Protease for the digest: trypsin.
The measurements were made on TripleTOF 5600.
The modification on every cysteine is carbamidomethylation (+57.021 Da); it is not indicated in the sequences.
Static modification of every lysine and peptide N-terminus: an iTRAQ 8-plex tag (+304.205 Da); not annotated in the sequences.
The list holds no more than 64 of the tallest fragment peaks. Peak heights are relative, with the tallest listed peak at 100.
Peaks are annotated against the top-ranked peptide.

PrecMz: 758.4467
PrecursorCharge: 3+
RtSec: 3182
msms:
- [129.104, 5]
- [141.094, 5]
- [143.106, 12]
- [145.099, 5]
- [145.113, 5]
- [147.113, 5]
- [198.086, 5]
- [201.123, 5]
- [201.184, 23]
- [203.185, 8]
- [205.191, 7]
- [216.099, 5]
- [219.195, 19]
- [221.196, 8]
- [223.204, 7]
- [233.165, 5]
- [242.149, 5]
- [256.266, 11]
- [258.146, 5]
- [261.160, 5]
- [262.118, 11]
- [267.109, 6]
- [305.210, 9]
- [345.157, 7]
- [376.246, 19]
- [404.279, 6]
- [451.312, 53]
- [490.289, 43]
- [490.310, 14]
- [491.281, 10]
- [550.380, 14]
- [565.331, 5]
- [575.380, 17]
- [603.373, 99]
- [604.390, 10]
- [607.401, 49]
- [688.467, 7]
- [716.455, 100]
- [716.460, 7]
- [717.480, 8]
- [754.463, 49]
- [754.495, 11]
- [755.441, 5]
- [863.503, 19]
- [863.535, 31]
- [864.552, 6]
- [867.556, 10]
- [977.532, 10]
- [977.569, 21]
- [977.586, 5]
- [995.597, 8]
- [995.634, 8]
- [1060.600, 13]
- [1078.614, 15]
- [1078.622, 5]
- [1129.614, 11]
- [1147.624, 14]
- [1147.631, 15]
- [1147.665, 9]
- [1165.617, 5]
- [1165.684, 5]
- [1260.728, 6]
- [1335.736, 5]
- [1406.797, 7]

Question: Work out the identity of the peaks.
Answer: 198.086 int NT-H2O | 201.123 int SL | 216.099 int NT | 233.165 int IF-CO | 242.149 int LGA | 261.160 int IF | 262.118 int FN | 305.210 intact tag | 376.246 b1 | 451.312 y1 | 490.289 b2 | 550.380 y2 | 575.380 a3 | 603.373 b3 | 607.401 y3 | 716.460 b4 | 754.463 y4 | 863.535 b5 | 867.556 y5 | 977.569 b6 | 995.634 y7 | 1060.600 b7-H2O | 1078.622 b7 | 1147.631 b8-H2O | 1260.728 b9-H2O | 1335.736 b10 | 1406.797 b11

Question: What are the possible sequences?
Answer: ANIIFNTSLGAIFGVK (prob. 0.99)

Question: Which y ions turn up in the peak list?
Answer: y1, y2, y3, y4, y5 and y7.

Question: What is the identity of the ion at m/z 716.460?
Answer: The ion b4 accounts for m/z 716.460: the first 4 residues (ANII), charge 1+.